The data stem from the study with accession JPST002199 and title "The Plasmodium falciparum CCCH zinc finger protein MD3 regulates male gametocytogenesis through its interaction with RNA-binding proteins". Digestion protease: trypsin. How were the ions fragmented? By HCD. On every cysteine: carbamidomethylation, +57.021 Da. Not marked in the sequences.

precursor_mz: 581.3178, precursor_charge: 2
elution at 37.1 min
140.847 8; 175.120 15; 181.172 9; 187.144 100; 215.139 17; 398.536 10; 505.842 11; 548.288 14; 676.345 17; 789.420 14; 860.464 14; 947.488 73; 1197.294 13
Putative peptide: TLSALQMLER (0.99)
Mods: none | Molecular formula: C49H88N14O16S | Monoisotopic mass: 1160.6223 Da | Explained intensity: 84% | Bonds covered: 6 of 9 | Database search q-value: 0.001 | Observed mass: 1160.621 Da | Residues the ladder does not order: T1-L2, M7-E9
Fragment matches:
- a2, 187.144
- y8, 947.488
- y5, 676.345
- b2, 215.139
- y1, 175.120
- y6, 789.420
- y4, 548.288
- y7, 860.464